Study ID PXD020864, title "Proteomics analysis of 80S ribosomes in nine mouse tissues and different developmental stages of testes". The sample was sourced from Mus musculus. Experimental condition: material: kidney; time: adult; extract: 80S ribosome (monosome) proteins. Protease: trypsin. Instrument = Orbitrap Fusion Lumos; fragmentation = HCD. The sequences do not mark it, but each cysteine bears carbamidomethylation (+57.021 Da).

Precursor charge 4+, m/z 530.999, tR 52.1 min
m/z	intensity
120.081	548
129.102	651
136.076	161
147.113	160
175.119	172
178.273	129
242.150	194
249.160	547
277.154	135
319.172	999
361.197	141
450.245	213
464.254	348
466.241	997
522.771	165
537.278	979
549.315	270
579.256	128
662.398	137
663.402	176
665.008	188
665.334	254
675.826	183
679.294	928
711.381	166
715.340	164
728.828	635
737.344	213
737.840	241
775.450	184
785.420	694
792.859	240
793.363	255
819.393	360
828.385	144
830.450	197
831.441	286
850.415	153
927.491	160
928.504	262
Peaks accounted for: y3 (319.172) | y4 (466.241) | y5 (537.278) | b11^2 (679.294) | b12^2 (728.828) | imm F (120.081) | b13^2+i (793.363) | y6 (665.334) | b13^2 (792.859) | y1 (175.119) | imm Y (136.076) | b9^2 (579.256)
Proposed sequence: SEKPNWDYHAEVQAFGSR
How sure: 0.90
Mods: none; Share of listed intensity explained: 48%; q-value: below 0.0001; From protein: Large ribosomal subunit protein mL44 (Mrpl44, Q9CY73); Location: 61-78; Taxon: Mus musculus; Order not shown by the fragments: S1-H9, A10-E11, G16-S17
Probable second peptide in the scan: AHQLVLPPCDVVIK, charge 3, m/z 530.30; its peaks: y1 (147.113) | b4 (450.245) | b5 (549.315) | b6 (662.398) | y8 (927.491)